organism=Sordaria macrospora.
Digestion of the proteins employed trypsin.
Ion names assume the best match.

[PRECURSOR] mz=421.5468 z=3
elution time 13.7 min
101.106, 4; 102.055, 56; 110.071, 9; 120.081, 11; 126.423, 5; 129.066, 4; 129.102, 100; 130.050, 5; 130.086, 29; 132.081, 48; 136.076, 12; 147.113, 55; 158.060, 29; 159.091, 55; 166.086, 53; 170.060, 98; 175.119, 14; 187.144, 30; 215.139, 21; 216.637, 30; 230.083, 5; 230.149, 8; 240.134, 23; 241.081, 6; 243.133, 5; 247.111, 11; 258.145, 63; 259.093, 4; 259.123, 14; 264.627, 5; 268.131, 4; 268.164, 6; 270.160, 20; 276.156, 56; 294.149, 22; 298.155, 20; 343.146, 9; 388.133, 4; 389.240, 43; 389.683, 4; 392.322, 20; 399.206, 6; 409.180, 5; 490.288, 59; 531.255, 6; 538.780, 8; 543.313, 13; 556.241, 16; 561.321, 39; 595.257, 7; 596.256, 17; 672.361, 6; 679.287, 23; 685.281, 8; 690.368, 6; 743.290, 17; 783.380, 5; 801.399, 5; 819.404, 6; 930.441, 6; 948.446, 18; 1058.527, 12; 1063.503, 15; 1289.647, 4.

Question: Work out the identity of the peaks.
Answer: y1 (147.113) | y2 (276.156) | y3 (389.240) | y4 (490.288) | y5 (561.321) | y6 (690.368) | y7 (819.404) | y8 (948.446) | y9^2+ (538.780) | y1-H2O (129.102) | y1-NH3 (130.086) | y2-H2O (258.145) | y5-H2O (543.313) | y6-H2O (672.361) | y7-H2O (801.399) | y8-H2O (930.441) | b2-NH3 (298.155) | b4-NH3 (556.241) | b5-NH3 (685.281) | b5-NH3^2+ (343.146) | internal TI-CO (187.144) | internal TI (215.139) | internal EE-H2O (241.081) | internal IE (243.133) | internal EE (259.093) | internal EEE (388.133) | imm(K) (101.106) | imm(E) (102.055) | imm(W) (159.091)

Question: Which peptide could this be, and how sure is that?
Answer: WKEEEATIEK
Match confidence: 99%

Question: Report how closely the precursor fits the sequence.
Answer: We calculate m/z 421.5470, so the error is -0.4 ppm.